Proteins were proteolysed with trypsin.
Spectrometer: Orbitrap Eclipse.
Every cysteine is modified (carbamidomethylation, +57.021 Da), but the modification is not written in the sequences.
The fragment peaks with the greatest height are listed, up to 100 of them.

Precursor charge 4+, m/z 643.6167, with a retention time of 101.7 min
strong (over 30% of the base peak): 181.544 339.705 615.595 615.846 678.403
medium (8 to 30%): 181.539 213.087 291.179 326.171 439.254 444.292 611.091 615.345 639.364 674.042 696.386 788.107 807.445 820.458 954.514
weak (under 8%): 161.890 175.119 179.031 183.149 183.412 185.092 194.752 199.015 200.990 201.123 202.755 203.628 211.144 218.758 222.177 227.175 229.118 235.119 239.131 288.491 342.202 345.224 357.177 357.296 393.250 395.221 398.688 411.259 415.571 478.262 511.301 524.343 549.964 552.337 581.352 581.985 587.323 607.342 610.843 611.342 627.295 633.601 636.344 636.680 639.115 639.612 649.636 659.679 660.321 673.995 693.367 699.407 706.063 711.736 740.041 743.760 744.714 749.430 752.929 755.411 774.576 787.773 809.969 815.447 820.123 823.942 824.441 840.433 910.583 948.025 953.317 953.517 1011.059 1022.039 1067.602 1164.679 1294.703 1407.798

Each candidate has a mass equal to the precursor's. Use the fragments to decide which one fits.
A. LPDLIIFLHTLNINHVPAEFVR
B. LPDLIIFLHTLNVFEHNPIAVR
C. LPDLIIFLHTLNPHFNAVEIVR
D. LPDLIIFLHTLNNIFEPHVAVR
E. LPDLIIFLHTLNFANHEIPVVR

Candidate D: LPDLIIFLHTLNNIFEPHVAVR.

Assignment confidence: 99%
Fragment assignments: 175.12: y1, 345.22: y3, 444.29: y4, 581.35: y5, 291.18: y5²⁺, 678.40: y6, 339.71: y6²⁺, 807.45: y7, 954.51: y8, 1067.60: y9, 755.41: y13²⁺, 823.94: y14²⁺, 587.32: y15³⁺, 636.34: y16³⁺, 674.04: y17³⁺, 711.74: y18³⁺, 749.43: y19³⁺, 787.77: y20³⁺, 820.12: y21³⁺, 615.35: y21⁴⁺, 211.14: b2, 326.17: b3, 439.25: b4, 552.34: b5, 752.93: b13²⁺, 395.22: y7-H2O²⁺, 183.15: a2, 411.26: a4, 524.34: a5, 639.12: prec-H2O⁴⁺, 639.36: prec-NH3⁴⁺, 342.20: internal DLI, 511.30: internal IFLH, 699.41: internal PDLIIF, 615.60: y21⁴⁺ M+1, 615.85: y21⁴⁺ M+2, 636.68: y16³⁺ M+1, 639.61: prec-NH3⁴⁺ M+1, 788.11: y20³⁺ M+1, 820.46: y21³⁺ M+1, 824.44: y14²⁺ M+1